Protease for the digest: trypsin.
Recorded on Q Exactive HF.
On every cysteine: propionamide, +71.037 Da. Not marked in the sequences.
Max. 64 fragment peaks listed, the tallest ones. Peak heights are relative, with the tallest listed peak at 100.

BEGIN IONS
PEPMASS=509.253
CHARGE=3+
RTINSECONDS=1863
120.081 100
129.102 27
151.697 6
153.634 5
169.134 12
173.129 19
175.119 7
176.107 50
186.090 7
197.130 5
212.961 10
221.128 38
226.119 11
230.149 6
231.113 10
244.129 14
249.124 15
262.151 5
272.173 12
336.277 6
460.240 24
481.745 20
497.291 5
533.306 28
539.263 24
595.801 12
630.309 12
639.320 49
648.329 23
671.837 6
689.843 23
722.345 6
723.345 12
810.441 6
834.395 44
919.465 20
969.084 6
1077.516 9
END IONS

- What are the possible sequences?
  FTSLDKGEN(deam)GTLSR - high, 99%

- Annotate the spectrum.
  - y1, 175.119
- y2, 262.151
- y5, 533.306
- y6, 648.329
- y8, 834.395
- y9++, 481.745
- y10, 1077.516
- y10++, 539.263
- y11++, 595.801
- y12++, 639.320
- y13++, 689.843
- b2, 249.124
- b2-H2O, 231.113
- a2, 221.128
- internal DK, 244.129
- immonium F, 120.081

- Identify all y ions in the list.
  y1, y2, y5, y6, y8, y9, y10, y11, y12 and y13.

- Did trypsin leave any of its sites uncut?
  1 in total, after K6.

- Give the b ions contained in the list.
  b2.

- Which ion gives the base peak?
  What appears at m/z 120.081 is immonium F, namely the immonium ion of phenylalanine.